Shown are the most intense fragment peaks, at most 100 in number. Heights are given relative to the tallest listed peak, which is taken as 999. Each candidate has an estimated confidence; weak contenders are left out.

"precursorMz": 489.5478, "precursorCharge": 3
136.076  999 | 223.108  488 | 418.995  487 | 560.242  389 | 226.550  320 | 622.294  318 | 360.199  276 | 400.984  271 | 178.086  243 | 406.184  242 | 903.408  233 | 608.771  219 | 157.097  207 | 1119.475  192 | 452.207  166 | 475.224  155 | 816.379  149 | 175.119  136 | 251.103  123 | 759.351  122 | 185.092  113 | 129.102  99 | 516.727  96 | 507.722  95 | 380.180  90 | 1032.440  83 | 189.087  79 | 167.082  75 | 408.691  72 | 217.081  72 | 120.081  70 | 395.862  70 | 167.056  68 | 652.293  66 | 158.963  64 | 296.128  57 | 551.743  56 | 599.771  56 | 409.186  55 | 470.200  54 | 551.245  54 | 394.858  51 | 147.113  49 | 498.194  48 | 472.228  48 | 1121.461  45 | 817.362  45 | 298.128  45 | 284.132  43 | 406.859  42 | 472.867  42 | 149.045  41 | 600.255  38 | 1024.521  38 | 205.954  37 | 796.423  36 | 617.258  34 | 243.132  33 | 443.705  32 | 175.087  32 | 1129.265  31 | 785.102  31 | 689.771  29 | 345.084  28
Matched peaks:
m/z 120.081: immonium F
m/z 136.076: immonium Y
m/z 157.097: internal SP-CO
m/z 167.082: internal SP-H2O
m/z 175.119: y1
m/z 185.092: internal SP
m/z 189.087: internal SE-CO
m/z 217.081: internal SE
m/z 223.108: a2
m/z 251.103: b2
m/z 360.199: y3
m/z 380.180: y6 2+
m/z 406.184: y11 3+
m/z 408.691: y7 2+
m/z 452.207: y8 2+
m/z 475.224: y4
m/z 507.722: y9-H2O 2+
m/z 516.727: y9 2+
m/z 551.245: y10-H2O 2+
m/z 551.743: y10-H2O 2+ isotope
m/z 560.242: y10 2+
m/z 599.771: y11-H2O 2+
m/z 600.255: y11-NH3 2+
m/z 608.771: y11 2+
m/z 622.294: y5
m/z 652.293: y12 2+
m/z 759.351: y6
m/z 816.379: y7
m/z 903.408: y8
m/z 1032.440: y9
m/z 1119.475: y10
Top hit: YSPSESGHFDGQR (99%)
PTMs: none; Monoisotopic mass: 1465.6222 Da; Error: -0.4 ppm; Explained intensity: 68%; Backbone bonds with an ion: 11 of 12; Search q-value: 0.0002; Measured neutral mass: 1465.622 Da

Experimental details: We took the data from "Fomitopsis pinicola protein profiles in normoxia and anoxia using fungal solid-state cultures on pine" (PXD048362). The sample was sourced from Fomitopsis pinicola. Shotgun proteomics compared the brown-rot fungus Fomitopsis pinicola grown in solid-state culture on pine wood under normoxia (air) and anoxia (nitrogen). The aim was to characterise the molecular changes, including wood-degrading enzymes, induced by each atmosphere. Proteins were subjected to digestion with trypsin. For these measurements the instrument was Orbitrap Exploris 480.